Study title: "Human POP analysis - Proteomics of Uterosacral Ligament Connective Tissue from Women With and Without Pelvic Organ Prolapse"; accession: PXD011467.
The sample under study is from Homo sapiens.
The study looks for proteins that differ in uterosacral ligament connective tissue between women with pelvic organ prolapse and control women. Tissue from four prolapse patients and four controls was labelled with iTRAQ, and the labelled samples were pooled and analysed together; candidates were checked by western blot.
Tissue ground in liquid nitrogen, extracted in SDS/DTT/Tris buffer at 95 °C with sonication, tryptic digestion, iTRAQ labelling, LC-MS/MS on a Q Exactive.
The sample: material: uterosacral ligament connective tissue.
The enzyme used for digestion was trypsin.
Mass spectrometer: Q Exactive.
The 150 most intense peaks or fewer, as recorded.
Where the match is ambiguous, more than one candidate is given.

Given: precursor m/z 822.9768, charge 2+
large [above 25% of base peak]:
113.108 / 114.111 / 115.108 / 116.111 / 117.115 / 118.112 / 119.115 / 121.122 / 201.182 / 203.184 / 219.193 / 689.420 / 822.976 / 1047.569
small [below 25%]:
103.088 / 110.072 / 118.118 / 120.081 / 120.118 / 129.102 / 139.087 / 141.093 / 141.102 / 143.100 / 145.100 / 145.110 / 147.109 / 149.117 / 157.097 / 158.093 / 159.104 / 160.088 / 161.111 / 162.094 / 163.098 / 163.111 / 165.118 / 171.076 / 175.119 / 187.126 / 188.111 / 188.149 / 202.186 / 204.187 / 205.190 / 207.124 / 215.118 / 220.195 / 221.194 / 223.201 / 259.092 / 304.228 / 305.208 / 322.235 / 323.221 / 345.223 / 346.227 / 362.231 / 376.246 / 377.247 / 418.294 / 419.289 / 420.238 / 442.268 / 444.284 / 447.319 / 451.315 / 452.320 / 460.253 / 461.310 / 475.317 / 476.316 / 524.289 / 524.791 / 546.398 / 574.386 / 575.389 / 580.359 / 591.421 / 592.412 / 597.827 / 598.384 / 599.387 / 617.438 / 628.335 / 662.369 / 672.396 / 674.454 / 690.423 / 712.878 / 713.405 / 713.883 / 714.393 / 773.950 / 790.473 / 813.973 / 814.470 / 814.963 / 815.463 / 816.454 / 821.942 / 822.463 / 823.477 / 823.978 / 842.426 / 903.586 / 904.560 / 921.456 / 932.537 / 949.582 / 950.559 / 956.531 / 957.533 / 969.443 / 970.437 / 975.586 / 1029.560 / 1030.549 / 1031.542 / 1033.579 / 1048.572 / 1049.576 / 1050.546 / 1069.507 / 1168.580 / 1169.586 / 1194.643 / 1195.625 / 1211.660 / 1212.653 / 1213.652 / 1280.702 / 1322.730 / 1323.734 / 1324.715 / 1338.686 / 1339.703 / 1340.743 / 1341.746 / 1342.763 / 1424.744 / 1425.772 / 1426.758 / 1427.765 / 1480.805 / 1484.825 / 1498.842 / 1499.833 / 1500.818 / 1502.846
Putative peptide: [iTRAQ8plex]-RLDGSVDFK[iTRAQ8plex], 98%
Mods: an iTRAQ 8-plex tag on the N-terminus and an iTRAQ 8-plex tag on K9
Theoretical neutral mass: 1643.9456 Da
Error: -4.0 ppm
Share of listed intensity explained: 56%
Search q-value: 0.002
Protein: Fibrinogen gamma chain (FGG, P02679)
Organism: Homo sapiens
Measured neutral mass: 1643.939 Da
Fragment matches: 113.108 is tag reporter, 114.111 is tag reporter, 115.108 is tag reporter, 116.111 is tag reporter, 117.115 is tag reporter, 118.112 is tag reporter, 118.118 is tag reporter, 119.115 is tag reporter, 120.118 is tag reporter, 121.122 is tag reporter, 305.208 is cleaved tag, 451.315 is y1, 452.320 is y1 13C, 461.310 is b1, 524.289 is b7(2+), 524.791 is b7(2+) 13C, 546.398 is a2, 574.386 is b2, 575.389 is b2 13C, 597.827 is b8(2+), 598.384 is y2, 599.387 is y2 13C, 672.396 is b3-NH3, 689.420 is b3, 690.423 is b3 13C, 713.405 is y3, 813.973 is prec-H2O(2+), 814.470 is prec-NH3(2+), 816.454 is b5-NH3, 822.976 is prec(2+), 823.477 is prec(2+) 13C, 823.978 is prec(2+) 13C2, 932.537 is b6, 956.531 is y6, 957.533 is y6 13C, 1029.560 is b7-H2O, 1030.549 is b7-NH3, 1047.569 is b7, 1048.572 is b7 13C, 1049.576 is b7 13C2, 1194.643 is b8